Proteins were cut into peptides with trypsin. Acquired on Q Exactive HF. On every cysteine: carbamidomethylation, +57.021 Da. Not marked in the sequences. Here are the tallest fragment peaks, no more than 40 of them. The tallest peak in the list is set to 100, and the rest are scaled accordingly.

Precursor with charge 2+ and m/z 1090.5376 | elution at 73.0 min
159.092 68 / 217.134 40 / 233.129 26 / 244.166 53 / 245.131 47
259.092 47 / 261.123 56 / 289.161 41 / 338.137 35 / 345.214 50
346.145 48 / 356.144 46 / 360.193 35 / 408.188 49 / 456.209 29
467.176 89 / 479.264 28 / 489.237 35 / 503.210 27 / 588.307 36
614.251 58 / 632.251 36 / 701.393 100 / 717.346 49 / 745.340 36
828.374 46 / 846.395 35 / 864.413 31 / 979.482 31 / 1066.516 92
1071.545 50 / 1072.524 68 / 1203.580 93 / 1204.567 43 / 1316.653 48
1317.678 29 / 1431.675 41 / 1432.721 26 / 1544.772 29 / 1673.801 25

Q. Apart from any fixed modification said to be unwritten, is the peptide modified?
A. No modifications to list.

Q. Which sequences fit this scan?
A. FPYVELDLHSYDLGIENR
Probability: 0.99

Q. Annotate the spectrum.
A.
- 701.393: y6
- 1203.580: y10
- 1066.516: y9
- 408.188: b3
- 717.346: int. PYVELD
- 1316.653: y11
- 245.131: b2
- 1431.675: y12
- 289.161: y2
- 217.134: a2
- 588.307: y5
- 846.395: b7-H2O
- 489.237: int. PYVE
- 360.193: int. PYV
- 864.413: b7
- 979.482: y8
- 1544.772: y13
- 479.264: int. LDLH
- 1673.801: y14

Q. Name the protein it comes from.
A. Isocitrate dehydrogenase [NADP] cytoplasmic (IDH1, O75874), residues 32 to 49.